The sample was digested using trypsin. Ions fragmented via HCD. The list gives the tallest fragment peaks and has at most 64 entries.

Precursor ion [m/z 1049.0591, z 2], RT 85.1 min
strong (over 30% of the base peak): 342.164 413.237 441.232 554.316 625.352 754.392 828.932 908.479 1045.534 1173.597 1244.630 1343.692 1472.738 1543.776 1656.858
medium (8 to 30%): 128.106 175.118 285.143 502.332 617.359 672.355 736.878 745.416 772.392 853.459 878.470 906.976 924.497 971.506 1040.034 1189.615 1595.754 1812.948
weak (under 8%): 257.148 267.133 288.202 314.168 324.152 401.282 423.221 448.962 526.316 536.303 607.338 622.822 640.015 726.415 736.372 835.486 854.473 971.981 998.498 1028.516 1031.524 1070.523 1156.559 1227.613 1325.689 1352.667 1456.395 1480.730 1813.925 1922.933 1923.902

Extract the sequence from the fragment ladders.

The precursor has m/z 1049.0591 and charge 2+, which gives a neutral mass of 2096.104 Da.

The y-ion series, read from the C-terminus, with a start of 19.018 (water plus a proton):
y1 175.118: +156.100 = R
y2 288.202: +113.084 = L/I
y3 401.282: +113.080 = L/I
y4 502.332: +101.050 = T
y5 617.359: +115.027 = D
y6 745.416: +128.057 = Q
y7 908.479: +163.063 = Y
y8 1045.534: +137.055 = H
y9 1173.597: +128.063 = Q
y10 1244.630: +71.033 = A
y11 1343.692: +99.062 = V
y12 1472.738: +129.046 = E
y13 1543.776: +71.038 = A
y14 1656.858: +113.082 = L/I
y 1812.948: +156.090 = a gap that could be R, or G + V
Between the last y ion and the whole peptide (MH+): 284.16 = a gap that could be Q + R

Start at 1.007 (a proton) and follow the b series from the N-terminus:
b2 285.143: +284.136 = a gap that could be F + H
b3 342.164: +57.021 = G
b4 441.232: +99.068 = V
b5 554.316: +113.084 = L/I
b6 625.352: +71.036 = A
b7 754.392: +129.040 = E
b8 853.459: +99.067 = V
b9 924.497: +71.038 = A
b11 1189.615: +265.118 = a gap that could be H + Q
b12 1352.667: +163.052 = Y
b13 1480.730: +128.063 = Q
b14 1595.754: +115.024 = D

Combined: [284.136]GVLAEVAQHYQDTLLR. These steps give only the mass of each gap. Leu and Ile weigh the same, so both are written L.

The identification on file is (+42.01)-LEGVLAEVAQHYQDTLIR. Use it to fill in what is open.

284.136 Da is (+42.01)-LE, whose residues add up to 284.137.
Peptide mass: 2096.090 Da (calculated).

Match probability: 90%
Assignments:
441.232	b4
1244.630	y10
342.164	b3
1543.776	y13
1045.534	y8
1472.738	y12
554.316	b5
1656.858	y14
1343.692	y11
1173.597	y9
754.392	b7
908.479	y7
625.352	b6
413.237	a4
828.932	y14++
1040.034	prec-H2O++
502.332	y4
906.976	y16++
772.392	y13++
175.118	y1
745.416	y6
285.143	b2
1189.615	b11
853.459	b8
128.106	a1
1812.948	y16
617.359	y5
1595.754	b14
924.497	b9
736.878	y12++
672.355	y11++
878.470	y15++
971.506	y17++
401.282	y3
423.221	b4-H2O
267.133	b2-H2O
622.822	y10++
314.168	a3
536.303	b5-H2O
324.152	b3-H2O
1352.667	b12
257.148	a2
607.338	b6-H2O
1227.613	y10-NH3
1028.516	y8-NH3
1325.689	y11-H2O
1156.559	y9-NH3
1480.730	b13
288.202	y2